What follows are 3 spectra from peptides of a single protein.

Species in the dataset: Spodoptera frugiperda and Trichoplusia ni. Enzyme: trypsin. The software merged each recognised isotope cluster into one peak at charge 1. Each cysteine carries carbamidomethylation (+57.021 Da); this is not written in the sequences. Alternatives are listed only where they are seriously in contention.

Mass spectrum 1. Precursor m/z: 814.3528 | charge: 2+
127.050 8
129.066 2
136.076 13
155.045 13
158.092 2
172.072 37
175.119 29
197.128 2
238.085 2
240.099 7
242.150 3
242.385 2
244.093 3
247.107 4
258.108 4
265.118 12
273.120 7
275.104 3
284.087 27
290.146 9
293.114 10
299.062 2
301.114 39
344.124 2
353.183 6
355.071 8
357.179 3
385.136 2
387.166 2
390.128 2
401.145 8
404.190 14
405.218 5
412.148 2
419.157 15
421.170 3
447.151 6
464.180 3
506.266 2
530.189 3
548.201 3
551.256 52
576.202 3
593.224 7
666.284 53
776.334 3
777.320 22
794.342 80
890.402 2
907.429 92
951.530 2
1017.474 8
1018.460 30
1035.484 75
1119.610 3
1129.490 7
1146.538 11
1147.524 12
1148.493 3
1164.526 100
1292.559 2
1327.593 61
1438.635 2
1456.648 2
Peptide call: GNEYEQLQDFNDR (secure)
What each peak is: {"1164.526": "y9", "907.429": "y7", "794.342": "y6", "1035.484": "y8", "1327.593": "y10", "666.284": "y5", "551.256": "y4", "301.114": "b3", "172.072": "b2", "1018.460": "y8-NH3", "175.119": "y1", "284.087": "b3-NH3", "777.320": "y6-NH3", "404.190": "y3", "155.045": "b2-NH3", "136.076": "immonium Y", "265.118": "EY-CO internal", "293.114": "EY internal", "290.146": "y2", "1017.474": "y8-H2O", "240.099": "EQ-H2O internal", "273.120": "a3", "593.224": "b5", "447.151": "b4-NH3", "258.108": "EQ internal", "421.170": "YEQ internal", "576.202": "b5-NH3", "776.334": "y6-H2O", "244.093": "NE internal", "242.150": "QL internal", "464.180": "b4", "275.104": "EY-H2O internal", "357.179": "LQD internal", "1438.635": "y11-H2O", "1456.648": "y11", "387.166": "y3-NH3", "890.402": "y7-NH3", "158.092": "y1-NH3"}

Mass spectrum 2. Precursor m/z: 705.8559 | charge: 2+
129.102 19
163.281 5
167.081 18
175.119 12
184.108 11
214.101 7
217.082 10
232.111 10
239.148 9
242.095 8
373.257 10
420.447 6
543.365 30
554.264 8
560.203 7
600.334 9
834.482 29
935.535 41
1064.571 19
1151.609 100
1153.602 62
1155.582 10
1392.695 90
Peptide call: QMSETQYAVVVR (secure)
What each peak is: {"1151.609": "y10", "935.535": "y8", "543.365": "y5", "834.482": "y7", "1064.571": "y9", "175.119": "y1", "232.111": "a2", "373.257": "y3", "217.082": "SE internal", "242.095": "b2-H2O", "560.203": "b5-NH3"}

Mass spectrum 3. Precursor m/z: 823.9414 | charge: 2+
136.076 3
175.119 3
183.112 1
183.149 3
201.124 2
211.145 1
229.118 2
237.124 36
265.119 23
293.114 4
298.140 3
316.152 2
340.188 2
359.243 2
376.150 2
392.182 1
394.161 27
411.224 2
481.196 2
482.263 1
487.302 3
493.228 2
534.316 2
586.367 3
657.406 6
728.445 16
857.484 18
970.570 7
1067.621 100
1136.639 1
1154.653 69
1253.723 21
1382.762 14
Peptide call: TYEVSPIEAAVQALR (secure)
What each peak is: {"1067.621": "y10", "1154.653": "y11", "237.124": "a2", "394.161": "b3", "265.119": "b2", "1253.723": "y12", "857.484": "y8", "728.445": "y7", "1382.762": "y13", "970.570": "y9", "657.406": "y6", "293.114": "YE internal", "175.119": "y1", "183.149": "PI-CO internal", "586.367": "y5", "298.140": "EVS-H2O internal", "136.076": "immonium Y", "487.302": "y4", "493.228": "b4", "201.124": "EV-CO internal", "359.243": "y3", "534.316": "y10^2", "340.188": "PIE internal", "376.150": "b3-H2O", "411.224": "PIEA internal", "229.118": "EV internal", "316.152": "EVS internal", "211.145": "PI internal", "1136.639": "y11-H2O", "482.263": "PIEAA internal", "392.182": "YEV internal"}

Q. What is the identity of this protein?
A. Dedicator of cytokinesis protein 1 isoform X1 (LOC113495489, A0A7E5VP45, Trichoplusia ni).